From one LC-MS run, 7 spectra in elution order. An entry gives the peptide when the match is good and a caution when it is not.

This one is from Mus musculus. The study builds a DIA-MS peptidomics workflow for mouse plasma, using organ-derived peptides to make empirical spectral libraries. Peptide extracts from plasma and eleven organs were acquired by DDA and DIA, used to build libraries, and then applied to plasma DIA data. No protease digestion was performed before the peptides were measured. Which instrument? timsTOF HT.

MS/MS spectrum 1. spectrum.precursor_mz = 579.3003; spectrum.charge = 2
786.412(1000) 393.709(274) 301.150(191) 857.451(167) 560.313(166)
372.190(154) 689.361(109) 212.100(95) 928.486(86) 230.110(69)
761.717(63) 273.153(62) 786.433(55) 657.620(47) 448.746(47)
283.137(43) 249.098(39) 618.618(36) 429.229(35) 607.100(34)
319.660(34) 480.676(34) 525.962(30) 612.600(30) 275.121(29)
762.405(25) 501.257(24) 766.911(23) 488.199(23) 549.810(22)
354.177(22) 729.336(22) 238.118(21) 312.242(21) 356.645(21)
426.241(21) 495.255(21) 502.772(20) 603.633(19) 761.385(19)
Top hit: ASAAAPEARSGLG 90%
Annotation:
- y8, 786.41
- y8^2+, 393.71
- b4, 301.15
- y9, 857.45
- y6, 560.31
- b5, 372.19
- y7, 689.36
- b3-H2O, 212.10
- y10, 928.49
- b3, 230.11
- b4-H2O, 283.14
- y9^2+, 429.23
- b5-H2O, 354.18

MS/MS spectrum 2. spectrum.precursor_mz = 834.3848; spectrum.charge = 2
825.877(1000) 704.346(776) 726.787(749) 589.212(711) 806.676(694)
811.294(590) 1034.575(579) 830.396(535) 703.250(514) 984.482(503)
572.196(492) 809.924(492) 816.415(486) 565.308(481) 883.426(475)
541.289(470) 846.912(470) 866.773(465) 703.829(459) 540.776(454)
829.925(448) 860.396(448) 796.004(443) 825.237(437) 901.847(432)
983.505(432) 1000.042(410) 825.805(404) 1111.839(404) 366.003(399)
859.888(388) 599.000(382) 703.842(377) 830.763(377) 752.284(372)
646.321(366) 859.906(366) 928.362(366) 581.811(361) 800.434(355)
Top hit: HVKIFDPQNPDDNE 90%
Annotation:
- p-NH3^2+, 825.88
- y5, 589.21
- y6, 703.25
- b12^2+, 703.84
- b11^2+, 646.32
- y8, 928.36

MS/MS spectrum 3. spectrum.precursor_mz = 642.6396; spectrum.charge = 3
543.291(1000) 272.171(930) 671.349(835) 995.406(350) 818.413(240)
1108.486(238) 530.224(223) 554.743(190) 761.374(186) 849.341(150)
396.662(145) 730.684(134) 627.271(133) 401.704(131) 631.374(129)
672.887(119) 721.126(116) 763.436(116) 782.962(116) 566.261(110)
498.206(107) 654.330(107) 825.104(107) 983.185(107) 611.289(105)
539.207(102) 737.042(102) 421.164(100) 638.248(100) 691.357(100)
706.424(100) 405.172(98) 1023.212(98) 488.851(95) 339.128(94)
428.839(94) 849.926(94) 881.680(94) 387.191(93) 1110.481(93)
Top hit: NPEPQDQGELFQGVDPR 90%
Annotation:
- y5, 543.29
- y2, 272.17
- y6, 671.35
- b9, 995.41
- y7, 818.41
- b10, 1108.49
- b8-NH3, 849.34
- b5, 566.26
- y6-NH3, 654.33
- b4-NH3, 421.16
- y3, 387.19

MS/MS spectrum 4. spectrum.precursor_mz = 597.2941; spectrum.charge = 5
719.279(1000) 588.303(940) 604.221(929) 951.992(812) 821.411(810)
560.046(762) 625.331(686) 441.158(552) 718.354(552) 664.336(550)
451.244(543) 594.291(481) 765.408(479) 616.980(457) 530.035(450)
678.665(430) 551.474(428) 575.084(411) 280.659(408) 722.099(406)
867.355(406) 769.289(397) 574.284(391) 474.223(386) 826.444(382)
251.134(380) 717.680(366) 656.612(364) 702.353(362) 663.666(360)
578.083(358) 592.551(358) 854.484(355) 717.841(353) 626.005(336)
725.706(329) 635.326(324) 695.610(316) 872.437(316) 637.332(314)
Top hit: RFFHETETPRPKDFLSKFYMGHDP 90%
Annotation:
- y6, 719.28
- b4, 588.30
- b13^2+, 821.41
- internal MGHD, 441.16
- b3, 451.24
- b7^2+, 474.22
- b16^3+, 663.67
- b21^3+, 872.44

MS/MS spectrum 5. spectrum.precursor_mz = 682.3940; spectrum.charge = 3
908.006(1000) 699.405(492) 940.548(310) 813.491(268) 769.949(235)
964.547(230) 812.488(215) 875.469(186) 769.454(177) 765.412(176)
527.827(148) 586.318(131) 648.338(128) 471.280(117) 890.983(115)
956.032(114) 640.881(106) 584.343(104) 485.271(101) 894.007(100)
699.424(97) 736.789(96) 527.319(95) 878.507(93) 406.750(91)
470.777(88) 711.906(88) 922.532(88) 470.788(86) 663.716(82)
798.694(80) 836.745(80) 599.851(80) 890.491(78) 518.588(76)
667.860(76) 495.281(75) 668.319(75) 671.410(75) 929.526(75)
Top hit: AAVKDTILQLNLKEYNLV 99%
Annotation:
- b16^2+, 908.01
- b7, 699.41
- b9, 940.55
- b14^2+ M+1, 769.95
- b17^2+, 964.55
- b8, 812.49
- b14^2+, 769.45
- y6, 765.41
- b6, 586.32
- b17-NH3^2+, 956.03
- b12^2+, 640.88
- b11^2+, 584.34
- b5, 485.27
- y15-NH3^2+, 894.01
- b10^2+, 527.32
- y7, 878.51
- b8^2+, 406.75
- b9^2+, 470.78
- b9-H2O, 922.53
- a7, 671.41

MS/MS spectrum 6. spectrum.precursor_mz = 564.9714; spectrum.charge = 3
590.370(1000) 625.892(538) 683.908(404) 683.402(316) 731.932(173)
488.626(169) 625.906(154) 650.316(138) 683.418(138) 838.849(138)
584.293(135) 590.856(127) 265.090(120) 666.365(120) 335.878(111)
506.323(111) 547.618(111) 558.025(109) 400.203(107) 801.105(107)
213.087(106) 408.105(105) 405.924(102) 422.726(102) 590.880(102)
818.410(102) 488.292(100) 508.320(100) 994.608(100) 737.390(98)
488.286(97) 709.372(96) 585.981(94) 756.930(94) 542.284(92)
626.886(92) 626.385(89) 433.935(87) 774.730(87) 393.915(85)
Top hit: DDPDAPAAQLARALLR 90%
Annotation:
- y11^2+, 590.37
- y12^2+, 625.89
- y13^2+ M+1, 683.91
- y13^2+, 683.40
- y14^2+, 731.93
- y9^2+, 506.32
- y9-NH3, 994.61
- y14^3+, 488.29

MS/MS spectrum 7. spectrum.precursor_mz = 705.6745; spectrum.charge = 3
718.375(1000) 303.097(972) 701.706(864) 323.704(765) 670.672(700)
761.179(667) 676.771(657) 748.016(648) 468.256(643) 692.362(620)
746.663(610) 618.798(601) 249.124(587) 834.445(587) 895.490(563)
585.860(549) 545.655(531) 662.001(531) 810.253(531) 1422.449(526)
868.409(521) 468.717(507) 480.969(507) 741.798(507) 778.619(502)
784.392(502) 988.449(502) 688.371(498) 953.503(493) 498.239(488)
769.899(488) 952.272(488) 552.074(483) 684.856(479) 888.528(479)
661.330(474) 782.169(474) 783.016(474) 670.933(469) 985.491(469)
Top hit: (+42.01)-MEFVMKQALGGATKDMGKM 60%; alternatively something unlisted 40%
Annotation:
- y14^2+, 718.38
- b2, 303.10
- b7^2+, 468.72
- y10^2+, 498.24